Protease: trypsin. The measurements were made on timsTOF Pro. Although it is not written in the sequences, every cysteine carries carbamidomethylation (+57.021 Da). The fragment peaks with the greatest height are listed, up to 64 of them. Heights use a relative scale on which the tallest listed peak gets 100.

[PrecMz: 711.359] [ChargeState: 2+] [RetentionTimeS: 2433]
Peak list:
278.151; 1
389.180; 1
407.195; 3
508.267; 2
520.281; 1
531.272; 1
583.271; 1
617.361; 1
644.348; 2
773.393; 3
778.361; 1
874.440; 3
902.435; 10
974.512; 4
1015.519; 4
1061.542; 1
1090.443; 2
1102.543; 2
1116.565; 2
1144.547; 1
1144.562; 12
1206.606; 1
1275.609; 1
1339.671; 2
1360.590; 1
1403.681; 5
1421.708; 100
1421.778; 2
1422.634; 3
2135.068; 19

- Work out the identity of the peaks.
    278.151 y(2)
  407.195 y(3)
  520.281 y(4)
  778.361 y(6)
  1102.543 y(9)
  531.272 b(4)
  644.348 b(5)
  773.393 b(6)
  902.435 b(7)
  1015.519 b(8)
  508.267 b(8)^2+
  1144.562 b(9)
  1275.609 b(10)
  389.180 y(3)-18
  874.440 y(7)-17
  1116.565 a(9)
  1421.708 precursor
  583.271 internal-PNIEE

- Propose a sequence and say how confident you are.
  YRPNIEEIEMK [confident, 99%]

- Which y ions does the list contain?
  y2, y3, y4, y6 and y9.

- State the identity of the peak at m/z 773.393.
  The ion at m/z 773.393 is b(6), corresponding to the first 6 residues (YRPNIE), charge 1+.

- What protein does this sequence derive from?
  Sushi domain-containing protein (A0A8K9UF70, Oncorhynchus mykiss), residues 532 to 542.